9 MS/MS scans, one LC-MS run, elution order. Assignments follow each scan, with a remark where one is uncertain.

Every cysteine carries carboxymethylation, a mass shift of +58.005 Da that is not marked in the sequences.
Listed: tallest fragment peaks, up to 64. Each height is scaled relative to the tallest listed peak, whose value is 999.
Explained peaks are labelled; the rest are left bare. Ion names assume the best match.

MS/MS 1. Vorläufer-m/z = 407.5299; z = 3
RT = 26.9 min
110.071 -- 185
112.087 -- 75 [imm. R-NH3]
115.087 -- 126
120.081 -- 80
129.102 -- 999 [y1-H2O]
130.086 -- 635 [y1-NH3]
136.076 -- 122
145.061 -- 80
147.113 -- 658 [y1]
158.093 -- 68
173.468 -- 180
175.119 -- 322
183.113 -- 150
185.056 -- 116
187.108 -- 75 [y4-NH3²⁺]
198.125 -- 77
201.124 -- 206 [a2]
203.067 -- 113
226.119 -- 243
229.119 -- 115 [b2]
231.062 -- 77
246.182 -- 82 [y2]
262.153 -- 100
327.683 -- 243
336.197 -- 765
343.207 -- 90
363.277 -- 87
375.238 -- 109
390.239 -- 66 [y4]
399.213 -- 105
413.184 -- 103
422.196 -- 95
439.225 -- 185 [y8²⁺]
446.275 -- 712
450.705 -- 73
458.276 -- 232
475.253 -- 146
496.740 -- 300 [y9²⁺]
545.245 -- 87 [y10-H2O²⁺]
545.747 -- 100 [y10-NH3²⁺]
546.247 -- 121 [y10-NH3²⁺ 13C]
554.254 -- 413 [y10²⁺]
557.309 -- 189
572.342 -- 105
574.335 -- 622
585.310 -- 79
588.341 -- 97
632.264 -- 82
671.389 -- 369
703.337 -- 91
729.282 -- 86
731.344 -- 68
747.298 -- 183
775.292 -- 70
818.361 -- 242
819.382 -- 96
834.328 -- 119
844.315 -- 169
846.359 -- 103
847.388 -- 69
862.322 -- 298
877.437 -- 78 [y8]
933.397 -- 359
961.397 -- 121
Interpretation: LDDSDREGSVK
Probability correct: 99%
Precursor error: -0.2 ppm

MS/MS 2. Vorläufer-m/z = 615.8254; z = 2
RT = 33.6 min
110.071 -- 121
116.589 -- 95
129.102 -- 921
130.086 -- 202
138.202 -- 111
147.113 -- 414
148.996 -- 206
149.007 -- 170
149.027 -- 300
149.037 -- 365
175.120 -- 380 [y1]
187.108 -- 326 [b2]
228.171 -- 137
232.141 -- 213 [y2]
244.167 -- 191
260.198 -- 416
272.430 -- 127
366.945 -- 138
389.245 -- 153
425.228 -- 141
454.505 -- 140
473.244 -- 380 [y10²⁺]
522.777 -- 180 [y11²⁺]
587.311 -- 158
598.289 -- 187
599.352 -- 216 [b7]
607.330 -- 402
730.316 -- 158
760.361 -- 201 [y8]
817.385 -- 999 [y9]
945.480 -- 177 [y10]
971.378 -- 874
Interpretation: SVVKGGAADVDGR
Probability correct: 99%
Precursor error: -0.1 ppm

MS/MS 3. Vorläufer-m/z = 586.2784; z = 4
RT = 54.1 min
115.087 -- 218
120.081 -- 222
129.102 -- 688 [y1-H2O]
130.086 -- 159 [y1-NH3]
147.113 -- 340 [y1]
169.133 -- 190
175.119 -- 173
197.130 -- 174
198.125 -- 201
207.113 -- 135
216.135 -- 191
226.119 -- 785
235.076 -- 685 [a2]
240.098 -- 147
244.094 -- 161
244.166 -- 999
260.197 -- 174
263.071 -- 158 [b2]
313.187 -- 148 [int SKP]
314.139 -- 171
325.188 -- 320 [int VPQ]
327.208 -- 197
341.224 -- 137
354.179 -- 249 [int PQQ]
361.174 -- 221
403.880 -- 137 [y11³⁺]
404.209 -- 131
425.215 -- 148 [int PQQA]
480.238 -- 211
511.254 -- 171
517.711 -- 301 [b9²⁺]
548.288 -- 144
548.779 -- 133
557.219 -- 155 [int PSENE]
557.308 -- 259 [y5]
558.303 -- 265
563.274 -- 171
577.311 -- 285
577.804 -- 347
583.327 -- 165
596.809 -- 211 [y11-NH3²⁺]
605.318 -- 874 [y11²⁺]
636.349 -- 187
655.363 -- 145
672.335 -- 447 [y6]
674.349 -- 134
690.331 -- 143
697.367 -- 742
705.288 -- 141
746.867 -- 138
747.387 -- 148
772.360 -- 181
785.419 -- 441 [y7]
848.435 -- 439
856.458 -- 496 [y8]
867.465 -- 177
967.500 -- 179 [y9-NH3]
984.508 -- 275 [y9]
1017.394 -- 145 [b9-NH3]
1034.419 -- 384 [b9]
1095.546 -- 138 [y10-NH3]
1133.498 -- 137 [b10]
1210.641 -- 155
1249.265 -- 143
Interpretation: TCSKPSENEVPQQAIDSHSVK
Probability correct: 90%
Precursor error: -0.5 ppm

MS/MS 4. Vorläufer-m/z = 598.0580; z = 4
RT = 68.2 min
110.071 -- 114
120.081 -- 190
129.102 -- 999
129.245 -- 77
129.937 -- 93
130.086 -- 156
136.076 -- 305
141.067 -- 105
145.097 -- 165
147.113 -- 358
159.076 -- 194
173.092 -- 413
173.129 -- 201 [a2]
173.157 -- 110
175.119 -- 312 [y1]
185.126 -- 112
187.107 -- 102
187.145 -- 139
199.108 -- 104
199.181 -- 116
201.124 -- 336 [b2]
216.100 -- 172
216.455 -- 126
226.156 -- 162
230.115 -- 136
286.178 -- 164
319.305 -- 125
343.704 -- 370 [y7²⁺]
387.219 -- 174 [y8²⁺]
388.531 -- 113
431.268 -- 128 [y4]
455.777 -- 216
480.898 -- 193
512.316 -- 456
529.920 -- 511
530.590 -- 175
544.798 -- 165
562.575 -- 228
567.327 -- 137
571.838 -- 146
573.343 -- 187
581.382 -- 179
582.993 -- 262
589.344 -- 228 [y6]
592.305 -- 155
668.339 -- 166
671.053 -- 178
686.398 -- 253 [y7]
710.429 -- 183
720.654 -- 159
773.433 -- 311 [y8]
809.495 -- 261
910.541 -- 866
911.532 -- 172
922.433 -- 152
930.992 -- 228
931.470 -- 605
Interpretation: LSSQISAGEEKWNSVSPASAGKR
Probability correct: 90%
Precursor error: -0.2 ppm

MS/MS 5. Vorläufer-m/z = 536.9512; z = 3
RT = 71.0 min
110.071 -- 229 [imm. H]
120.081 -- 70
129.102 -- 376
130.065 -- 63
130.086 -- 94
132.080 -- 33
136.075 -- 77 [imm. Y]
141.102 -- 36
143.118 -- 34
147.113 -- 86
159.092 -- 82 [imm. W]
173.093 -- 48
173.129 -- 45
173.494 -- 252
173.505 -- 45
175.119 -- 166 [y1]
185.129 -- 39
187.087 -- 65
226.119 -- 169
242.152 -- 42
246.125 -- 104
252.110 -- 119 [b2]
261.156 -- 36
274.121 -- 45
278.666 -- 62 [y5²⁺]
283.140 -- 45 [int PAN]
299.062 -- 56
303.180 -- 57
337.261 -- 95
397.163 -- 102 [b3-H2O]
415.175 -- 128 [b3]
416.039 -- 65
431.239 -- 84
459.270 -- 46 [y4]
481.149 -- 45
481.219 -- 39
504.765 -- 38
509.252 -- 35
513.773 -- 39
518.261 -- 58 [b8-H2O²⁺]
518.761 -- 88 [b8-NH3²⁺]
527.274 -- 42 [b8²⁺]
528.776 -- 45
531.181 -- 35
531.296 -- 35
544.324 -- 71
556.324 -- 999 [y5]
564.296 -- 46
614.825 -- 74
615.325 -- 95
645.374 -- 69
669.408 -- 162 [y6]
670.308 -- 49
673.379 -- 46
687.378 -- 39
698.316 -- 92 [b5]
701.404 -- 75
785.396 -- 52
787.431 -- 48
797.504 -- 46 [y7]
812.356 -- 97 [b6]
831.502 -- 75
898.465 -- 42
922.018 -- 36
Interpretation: HNYPWNKLPANVR
Probability correct: 99%
Precursor error: -0.2 ppm

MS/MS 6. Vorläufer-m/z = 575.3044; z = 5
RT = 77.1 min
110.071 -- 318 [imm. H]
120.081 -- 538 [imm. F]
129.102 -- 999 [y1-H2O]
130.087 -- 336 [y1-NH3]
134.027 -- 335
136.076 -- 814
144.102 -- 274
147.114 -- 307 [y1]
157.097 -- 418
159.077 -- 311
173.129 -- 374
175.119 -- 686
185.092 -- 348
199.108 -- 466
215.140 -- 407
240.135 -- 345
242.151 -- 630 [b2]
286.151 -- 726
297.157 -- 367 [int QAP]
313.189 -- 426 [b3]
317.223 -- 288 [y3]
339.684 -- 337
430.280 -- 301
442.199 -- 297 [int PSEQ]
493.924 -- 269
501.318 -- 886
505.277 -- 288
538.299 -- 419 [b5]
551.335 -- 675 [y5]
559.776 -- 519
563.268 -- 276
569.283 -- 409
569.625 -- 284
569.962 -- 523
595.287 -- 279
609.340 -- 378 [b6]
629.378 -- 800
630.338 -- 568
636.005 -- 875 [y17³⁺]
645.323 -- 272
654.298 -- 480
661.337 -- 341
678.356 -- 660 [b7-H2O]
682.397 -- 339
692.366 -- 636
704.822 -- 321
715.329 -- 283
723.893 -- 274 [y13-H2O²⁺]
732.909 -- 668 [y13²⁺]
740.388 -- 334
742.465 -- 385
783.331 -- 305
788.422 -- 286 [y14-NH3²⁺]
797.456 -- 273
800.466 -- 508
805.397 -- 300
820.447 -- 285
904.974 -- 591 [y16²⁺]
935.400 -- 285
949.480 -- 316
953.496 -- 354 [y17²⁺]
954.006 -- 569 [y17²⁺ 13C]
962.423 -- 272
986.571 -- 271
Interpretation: LQAPQASVTAPSEQTTEFGIHKPHLGK
Probability correct: 90%
Precursor error: -0.8 ppm

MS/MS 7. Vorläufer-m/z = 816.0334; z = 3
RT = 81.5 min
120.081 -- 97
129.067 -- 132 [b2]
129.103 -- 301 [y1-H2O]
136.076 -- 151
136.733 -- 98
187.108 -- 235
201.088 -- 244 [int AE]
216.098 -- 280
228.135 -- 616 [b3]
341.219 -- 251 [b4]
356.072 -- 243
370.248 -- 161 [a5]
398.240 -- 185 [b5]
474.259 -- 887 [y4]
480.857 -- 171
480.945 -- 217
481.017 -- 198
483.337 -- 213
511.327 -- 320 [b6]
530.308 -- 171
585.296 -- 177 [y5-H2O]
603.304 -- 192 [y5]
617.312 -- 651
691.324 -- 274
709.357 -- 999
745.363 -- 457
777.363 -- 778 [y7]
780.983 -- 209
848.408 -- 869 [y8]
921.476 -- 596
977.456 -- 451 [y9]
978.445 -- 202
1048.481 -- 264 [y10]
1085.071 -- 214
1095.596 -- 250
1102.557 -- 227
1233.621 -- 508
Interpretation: GAVLGLQDGGDNDDAAEASSEPTEK
Probability correct: 90%
Precursor error: +0.2 ppm

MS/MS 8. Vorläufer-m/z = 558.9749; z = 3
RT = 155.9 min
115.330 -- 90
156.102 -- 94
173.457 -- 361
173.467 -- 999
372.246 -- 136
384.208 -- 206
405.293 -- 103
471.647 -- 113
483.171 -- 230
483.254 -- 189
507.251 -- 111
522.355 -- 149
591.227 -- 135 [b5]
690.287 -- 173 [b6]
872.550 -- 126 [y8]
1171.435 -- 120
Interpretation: SRDCAVLSAIIDLIK
Probability correct: 60%

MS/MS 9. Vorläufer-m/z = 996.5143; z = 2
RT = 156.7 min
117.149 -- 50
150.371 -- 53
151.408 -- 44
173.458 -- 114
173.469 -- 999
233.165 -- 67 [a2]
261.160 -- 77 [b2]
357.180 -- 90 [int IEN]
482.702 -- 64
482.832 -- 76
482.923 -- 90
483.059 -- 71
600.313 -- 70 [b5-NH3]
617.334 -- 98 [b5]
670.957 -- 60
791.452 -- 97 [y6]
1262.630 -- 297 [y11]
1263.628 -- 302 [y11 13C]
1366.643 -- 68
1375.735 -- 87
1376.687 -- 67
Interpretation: FIENLLPSDGDFWIGLR
Probability correct: 90%
Precursor error: -0.6 ppm

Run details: The sample was obtained from Homo sapiens. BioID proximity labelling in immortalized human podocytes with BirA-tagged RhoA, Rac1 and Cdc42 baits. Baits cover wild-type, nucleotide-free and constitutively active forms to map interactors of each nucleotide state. Recorded for this sample: material: immortalized podocytes, streptavidin pulldown; treatment: BioID bait Cdc42; genotype: wild type. Protease for the digest: trypsin. The instrument was Orbitrap Fusion.